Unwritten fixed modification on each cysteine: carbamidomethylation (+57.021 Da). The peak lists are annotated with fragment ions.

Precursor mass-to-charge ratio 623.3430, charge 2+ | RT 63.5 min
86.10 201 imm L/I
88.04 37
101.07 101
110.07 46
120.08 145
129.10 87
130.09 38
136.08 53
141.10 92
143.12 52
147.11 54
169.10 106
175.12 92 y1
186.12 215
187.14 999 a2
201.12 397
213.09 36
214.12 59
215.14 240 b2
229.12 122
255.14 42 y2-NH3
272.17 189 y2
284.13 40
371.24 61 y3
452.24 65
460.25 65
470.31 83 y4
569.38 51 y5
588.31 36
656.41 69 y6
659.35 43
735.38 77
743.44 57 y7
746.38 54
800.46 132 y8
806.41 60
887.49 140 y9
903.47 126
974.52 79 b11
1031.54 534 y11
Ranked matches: {"TLGSSGSSVVVPR": "99%"}
Modified residues: none
Formula: C52H92N16O19
Theoretical neutral mass: 1244.6725 Da
Mass error: -0.8 ppm
Matched intensity: 57%
Cleavages seen: 10 of 12
Order taken from the database: T1-L2, G3-S4
Probably mixed in: DLDPAFQGAGQK, 2+, precursor 623.81. Ions: y1 (147.11), b2 (229.12), y5 (460.25), y6 (588.31), y7 (735.38), y8 (806.41), y9 (903.47)

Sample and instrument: Sample species: Glycine max. The sample: material: leaf; setting: growth chamber, vermiculite; time: 28 days after planting. Digestion of the proteins employed trypsin. Spectra from Q Exactive HF.